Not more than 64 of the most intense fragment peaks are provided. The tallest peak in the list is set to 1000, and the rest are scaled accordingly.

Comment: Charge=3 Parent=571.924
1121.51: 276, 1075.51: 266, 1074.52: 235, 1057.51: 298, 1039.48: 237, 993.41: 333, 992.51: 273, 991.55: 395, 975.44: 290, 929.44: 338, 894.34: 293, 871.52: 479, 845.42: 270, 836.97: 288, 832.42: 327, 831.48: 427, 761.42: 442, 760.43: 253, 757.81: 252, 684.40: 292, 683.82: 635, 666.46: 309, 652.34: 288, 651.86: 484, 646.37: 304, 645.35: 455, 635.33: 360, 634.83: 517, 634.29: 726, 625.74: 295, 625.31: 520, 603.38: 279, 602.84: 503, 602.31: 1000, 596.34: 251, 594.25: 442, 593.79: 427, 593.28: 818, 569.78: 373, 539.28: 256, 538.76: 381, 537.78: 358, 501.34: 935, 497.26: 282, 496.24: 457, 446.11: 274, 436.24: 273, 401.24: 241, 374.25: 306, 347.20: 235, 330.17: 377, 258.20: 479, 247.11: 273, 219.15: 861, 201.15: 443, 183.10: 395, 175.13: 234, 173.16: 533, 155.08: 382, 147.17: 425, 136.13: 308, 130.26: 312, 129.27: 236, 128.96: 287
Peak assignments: y1 147.17, y3 374.25, y5 645.35, y6 760.43, y7 831.48, y8 991.55, y8 2+ 496.24, y9 2+ 569.78, y10 2+ 634.29, y11 2+ 683.82, y12 2+ 757.81, b2 201.15, y9-NH3 1121.51, b2-H2O 183.10, b3-H2O 330.17, a2 173.16, y8 isotope 992.51
Proposed sequence: EAFVEM[+15.9949]C[+57.0215]ADRDVQK (high, 99%)
Mods: oxidation on M6 and carbamidomethylation on C7 | Matched intensity: 28% | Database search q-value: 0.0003

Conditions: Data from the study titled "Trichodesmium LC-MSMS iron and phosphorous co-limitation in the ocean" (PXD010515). The biological source of the sample is Trichodesmium erythraeum IMS101. Recorded for this sample: strain: IMS101. The peptides result from digestion with trypsin. Note that the instrument was Orbitrap Fusion. The fragment scans are low resolution (about ±0.5 m/z).